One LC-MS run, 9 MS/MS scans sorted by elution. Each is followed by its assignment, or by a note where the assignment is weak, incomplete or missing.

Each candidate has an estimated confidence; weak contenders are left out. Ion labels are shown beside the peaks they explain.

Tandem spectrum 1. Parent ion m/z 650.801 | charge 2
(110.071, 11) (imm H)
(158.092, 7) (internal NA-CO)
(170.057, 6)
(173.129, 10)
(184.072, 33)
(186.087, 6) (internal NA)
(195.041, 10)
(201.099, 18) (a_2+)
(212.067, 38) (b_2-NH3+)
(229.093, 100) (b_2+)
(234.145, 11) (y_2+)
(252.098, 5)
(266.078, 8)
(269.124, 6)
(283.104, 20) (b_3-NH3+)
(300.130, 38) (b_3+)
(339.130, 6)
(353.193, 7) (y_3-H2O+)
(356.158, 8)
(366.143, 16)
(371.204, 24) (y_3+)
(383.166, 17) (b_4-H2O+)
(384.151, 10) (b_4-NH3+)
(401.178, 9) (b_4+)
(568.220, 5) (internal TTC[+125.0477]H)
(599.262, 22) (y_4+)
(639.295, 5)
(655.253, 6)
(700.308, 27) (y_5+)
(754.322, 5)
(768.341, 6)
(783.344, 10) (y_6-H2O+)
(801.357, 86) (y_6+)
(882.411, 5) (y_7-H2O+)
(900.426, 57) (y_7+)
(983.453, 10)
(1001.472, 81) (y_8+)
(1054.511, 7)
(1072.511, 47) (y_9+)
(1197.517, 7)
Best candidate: NNATVTTC[+125.0477]HSK (90%)

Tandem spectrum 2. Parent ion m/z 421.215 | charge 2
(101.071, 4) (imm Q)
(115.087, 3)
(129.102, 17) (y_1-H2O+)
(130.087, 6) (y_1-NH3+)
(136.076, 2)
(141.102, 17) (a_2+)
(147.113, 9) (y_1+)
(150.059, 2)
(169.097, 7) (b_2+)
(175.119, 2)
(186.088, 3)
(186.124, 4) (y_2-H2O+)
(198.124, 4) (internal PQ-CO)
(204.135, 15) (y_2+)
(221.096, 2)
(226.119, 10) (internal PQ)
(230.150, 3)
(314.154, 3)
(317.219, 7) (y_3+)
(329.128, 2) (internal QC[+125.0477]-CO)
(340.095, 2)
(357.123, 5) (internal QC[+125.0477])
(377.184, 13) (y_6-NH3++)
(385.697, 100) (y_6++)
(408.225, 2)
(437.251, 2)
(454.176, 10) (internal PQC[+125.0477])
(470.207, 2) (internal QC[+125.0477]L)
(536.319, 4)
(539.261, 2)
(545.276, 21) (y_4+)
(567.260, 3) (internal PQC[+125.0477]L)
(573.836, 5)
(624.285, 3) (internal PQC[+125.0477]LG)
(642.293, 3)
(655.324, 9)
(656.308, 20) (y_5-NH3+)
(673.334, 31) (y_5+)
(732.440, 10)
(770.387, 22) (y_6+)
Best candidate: APQC[+125.0477]LGK (90%)

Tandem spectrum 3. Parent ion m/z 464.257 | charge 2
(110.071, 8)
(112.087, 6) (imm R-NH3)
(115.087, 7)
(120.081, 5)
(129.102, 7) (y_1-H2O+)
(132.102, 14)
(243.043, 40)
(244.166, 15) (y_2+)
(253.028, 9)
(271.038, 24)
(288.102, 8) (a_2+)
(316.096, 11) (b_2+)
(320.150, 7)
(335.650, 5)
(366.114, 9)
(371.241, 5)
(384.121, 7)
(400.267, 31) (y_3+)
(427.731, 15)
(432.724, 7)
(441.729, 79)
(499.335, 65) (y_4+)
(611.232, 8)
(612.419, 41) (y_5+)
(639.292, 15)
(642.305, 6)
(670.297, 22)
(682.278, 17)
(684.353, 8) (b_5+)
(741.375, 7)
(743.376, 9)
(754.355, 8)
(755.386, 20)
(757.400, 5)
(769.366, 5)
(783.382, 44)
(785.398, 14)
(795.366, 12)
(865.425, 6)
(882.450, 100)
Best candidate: C[+125.0477]SLVRPK (70%)

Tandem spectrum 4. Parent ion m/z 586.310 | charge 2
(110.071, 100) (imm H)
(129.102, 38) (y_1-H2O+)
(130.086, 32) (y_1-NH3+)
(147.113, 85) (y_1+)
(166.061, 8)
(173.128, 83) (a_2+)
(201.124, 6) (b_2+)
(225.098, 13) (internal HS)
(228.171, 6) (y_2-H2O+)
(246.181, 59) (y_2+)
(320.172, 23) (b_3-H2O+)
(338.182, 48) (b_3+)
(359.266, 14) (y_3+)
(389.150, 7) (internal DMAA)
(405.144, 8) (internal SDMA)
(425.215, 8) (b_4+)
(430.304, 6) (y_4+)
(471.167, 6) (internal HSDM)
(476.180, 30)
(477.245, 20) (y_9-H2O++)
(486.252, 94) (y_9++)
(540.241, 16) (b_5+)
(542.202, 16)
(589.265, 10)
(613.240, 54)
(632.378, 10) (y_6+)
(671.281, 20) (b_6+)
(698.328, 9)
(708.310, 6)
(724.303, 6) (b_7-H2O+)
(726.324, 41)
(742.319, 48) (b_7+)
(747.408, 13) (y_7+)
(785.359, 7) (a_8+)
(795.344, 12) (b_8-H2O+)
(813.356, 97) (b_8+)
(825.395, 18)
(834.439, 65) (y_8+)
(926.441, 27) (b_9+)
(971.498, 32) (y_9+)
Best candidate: SIHSDMAAIVK (99%)

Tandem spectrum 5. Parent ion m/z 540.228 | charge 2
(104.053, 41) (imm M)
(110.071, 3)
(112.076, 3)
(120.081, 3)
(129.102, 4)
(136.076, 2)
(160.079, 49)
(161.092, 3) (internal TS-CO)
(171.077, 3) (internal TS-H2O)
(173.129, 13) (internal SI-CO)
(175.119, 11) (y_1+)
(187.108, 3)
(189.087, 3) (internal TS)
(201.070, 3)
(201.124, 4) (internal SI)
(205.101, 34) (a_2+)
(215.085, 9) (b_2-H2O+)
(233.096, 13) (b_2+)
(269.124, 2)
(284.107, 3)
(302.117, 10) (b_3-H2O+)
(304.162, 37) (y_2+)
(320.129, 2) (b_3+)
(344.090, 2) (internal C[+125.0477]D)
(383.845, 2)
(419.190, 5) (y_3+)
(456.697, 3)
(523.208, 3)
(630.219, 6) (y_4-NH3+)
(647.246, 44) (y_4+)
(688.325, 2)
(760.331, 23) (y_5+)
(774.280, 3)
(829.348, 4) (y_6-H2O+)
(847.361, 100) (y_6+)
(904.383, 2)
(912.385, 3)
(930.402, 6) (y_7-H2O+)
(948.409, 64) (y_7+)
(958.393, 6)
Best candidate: MTSIC[+125.0477]DER (90%)

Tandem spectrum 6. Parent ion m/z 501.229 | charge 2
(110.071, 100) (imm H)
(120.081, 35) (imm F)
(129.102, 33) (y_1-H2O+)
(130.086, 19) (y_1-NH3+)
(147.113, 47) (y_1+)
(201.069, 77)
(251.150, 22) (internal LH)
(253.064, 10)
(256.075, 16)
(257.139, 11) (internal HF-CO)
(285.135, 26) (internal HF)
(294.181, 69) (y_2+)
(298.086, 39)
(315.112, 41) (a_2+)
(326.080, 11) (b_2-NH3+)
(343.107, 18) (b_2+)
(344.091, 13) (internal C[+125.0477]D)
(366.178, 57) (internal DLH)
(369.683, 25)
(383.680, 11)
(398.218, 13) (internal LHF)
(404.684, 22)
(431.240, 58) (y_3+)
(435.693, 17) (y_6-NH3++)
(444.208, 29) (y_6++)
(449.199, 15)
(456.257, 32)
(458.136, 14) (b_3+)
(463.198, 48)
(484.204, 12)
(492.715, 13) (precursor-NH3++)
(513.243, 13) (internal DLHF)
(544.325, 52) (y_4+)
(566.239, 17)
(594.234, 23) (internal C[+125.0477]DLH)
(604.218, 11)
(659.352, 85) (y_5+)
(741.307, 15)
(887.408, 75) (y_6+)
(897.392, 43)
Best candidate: NC[+125.0477]DLHFK (90%)

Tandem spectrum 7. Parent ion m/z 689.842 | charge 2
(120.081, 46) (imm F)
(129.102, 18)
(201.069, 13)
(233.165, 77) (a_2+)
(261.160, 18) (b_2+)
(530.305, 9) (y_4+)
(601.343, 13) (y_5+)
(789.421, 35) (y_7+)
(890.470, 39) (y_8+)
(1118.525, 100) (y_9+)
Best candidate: FIC[+125.0477]TTSAIQNR (90%)

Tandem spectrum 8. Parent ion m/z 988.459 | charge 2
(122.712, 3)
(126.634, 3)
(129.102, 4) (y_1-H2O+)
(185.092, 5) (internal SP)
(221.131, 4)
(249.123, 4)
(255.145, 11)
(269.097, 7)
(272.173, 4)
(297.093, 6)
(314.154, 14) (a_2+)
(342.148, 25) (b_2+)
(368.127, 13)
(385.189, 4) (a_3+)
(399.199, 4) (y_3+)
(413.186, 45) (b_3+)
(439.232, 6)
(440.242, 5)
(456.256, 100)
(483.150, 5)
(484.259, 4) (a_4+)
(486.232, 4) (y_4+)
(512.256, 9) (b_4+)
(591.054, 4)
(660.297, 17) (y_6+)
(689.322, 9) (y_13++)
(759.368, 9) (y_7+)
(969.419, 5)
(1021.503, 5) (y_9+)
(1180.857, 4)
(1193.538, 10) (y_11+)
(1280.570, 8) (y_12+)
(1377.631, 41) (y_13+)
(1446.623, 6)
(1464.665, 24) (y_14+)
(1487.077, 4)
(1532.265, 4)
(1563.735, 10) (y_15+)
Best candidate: C[+125.0477]LAVSPSGDYVVSSSHDK (90%)

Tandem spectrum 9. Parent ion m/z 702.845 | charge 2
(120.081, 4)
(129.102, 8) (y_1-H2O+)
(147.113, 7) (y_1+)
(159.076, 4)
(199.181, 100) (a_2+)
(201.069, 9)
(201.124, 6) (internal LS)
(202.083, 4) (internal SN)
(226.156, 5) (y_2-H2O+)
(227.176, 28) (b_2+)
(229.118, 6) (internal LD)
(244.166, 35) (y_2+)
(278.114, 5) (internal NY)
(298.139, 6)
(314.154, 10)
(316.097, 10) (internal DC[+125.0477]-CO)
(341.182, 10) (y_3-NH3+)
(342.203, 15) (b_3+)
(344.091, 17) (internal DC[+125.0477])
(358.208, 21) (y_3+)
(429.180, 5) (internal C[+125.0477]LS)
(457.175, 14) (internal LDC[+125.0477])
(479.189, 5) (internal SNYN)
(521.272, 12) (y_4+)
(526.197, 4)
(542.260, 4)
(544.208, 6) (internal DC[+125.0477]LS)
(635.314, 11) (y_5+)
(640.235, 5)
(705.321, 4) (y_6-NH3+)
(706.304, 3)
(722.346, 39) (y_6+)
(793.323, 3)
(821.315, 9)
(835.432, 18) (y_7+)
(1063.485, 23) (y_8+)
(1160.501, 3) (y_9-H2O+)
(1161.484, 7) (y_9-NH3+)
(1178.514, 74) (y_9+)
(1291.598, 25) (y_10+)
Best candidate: ILDC[+125.0477]LSNYNPK (90%)

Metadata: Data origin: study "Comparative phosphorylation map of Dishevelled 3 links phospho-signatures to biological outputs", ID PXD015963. The sample under study is from Homo sapiens. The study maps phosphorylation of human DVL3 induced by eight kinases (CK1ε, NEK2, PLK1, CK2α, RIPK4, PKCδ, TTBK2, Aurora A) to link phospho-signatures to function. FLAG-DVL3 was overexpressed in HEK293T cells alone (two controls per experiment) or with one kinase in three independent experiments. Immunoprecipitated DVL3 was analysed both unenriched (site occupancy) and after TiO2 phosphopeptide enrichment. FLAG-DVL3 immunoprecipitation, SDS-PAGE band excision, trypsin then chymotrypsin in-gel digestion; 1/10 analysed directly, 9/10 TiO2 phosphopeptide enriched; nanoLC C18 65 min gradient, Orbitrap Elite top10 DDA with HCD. The sample: strain: HEK293T; material: cells, anti-FLAG immunoprecipitate (DVL3 gel band); genotype: FLAG-DVL3 overexpression; treatment: TTBK2 co-expression; extract: unenriched digest. The peptides come from proteins digested with trypsin. These are HCD spectra acquired on LTQ Orbitrap Elite.